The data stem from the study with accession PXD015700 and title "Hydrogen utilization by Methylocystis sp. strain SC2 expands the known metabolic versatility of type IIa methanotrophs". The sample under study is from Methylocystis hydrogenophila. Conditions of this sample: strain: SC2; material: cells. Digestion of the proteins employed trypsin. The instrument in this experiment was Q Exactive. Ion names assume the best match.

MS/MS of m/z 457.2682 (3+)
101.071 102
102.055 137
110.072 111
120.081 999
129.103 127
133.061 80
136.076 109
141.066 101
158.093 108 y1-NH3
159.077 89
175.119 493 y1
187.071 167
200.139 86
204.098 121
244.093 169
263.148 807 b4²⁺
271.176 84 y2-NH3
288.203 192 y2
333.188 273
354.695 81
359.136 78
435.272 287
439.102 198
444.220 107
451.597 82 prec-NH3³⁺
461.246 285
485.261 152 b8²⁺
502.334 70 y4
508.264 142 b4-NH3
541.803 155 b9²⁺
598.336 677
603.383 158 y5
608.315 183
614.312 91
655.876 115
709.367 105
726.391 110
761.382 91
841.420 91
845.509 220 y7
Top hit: RRPDLQ[+0.9840]TTLLR
P(correct): 98%
Modified residues: deamidation on Q6 | Chemical formula: C58H104N20O18 | Calculated monoisotopic mass: 1368.7837 Da | Precursor error: -0.7 ppm | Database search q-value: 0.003 | Stretches of unproven order: R1-D4, L5-Q6